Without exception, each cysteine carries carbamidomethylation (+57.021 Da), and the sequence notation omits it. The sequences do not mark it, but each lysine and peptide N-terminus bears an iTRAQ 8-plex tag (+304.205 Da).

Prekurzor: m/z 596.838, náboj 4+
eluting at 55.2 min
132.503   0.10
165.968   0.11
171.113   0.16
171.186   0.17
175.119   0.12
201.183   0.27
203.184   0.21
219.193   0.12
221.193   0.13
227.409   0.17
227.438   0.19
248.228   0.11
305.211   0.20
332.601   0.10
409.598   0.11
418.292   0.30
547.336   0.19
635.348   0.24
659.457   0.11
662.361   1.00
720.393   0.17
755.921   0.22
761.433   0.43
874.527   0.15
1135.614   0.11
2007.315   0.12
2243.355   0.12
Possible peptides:
#1 IEDVIAGLSANKENFR 0.99
Modified residues: only the fixed ones
Molecular formula: C91[13C]14H174N28[15N]2O32
Bond coverage: 8 of 15
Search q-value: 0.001
Assigned peaks: 171.113 = internal GL | 175.119 = y1 | 305.211 = tag ion | 418.292 = b1 | 547.336 = b2 | 635.348 = y8(2+) | 662.361 = b3 | 720.393 = y10(2+) | 755.921 = y11(2+) | 761.433 = b4 | 874.527 = b5

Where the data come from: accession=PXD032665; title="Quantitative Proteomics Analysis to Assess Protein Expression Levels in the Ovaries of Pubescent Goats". Sample origin: Capra hircus. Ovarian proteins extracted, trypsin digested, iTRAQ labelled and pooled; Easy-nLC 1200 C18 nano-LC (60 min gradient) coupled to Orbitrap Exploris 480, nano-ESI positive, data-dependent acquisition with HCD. The sample: strain: Anhui white goat; material: ovary; itraq mix: prepubertal and pubertal ovaries. The protease here was trypsin.